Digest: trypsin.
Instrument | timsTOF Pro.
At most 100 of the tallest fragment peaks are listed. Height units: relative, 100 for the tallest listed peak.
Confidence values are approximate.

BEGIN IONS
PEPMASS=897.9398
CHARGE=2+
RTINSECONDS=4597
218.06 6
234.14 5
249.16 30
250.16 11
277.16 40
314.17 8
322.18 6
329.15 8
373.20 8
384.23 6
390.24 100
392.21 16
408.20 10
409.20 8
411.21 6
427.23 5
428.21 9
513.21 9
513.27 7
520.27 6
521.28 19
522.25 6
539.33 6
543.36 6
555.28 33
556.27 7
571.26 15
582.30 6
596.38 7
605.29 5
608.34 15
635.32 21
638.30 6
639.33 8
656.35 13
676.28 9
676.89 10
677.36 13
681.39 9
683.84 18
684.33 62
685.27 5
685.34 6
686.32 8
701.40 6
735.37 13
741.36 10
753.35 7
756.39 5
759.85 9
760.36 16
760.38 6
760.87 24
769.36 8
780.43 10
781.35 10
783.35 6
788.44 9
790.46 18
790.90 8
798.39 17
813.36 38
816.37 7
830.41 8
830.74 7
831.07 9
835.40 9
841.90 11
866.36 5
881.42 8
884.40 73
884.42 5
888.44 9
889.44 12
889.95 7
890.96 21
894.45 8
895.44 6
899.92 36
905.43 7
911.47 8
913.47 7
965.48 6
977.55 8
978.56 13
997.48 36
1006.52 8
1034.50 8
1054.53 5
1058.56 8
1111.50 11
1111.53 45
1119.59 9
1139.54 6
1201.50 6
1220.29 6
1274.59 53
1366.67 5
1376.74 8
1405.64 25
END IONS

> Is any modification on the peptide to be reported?
No.

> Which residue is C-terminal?
Lysine [K].

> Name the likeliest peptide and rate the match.
LYLMYNLAEEYASSK (99%)

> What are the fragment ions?
| m/z | ion |
|---|---|
| 234.14 | y2 |
| 249.16 | a2 |
| 277.16 | b2 |
| 314.17 | internal LAE |
| 390.24 | b3 |
| 392.21 | y4 |
| 408.20 | internal YLM |
| 428.21 | internal NLAE |
| 521.28 | b4 |
| 555.28 | y5 |
| 556.27 | y10^2+ |
| 571.26 | internal YLMY |
| 684.33 | y6 |
| 759.85 | y13^2+ |
| 760.36 | y13^2+ iso1 |
| 760.87 | y13^2+ iso2 |
| 781.35 | b6-NH3 |
| 798.39 | b6 |
| 813.36 | y7 |
| 884.40 | y8 |
| 894.45 | b7-NH3 |
| 911.47 | b7 |
| 965.48 | b8-NH3 |
| 997.48 | y9 |
| 1274.59 | y11 |
| 1405.64 | y12 |

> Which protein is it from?
Trafficking protein particle complex subunit 11 (QVE165_LOCUS25768, A0A814WEJ1, Adineta steineri), residues 458 to 472 (other genes whose proteins hold it: 9).

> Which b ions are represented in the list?
b2, b3, b4, b6 and b7.

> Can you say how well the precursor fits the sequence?
The computed m/z is 897.9346; the error is therefore +5.8 ppm.

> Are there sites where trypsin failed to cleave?
No missed sites.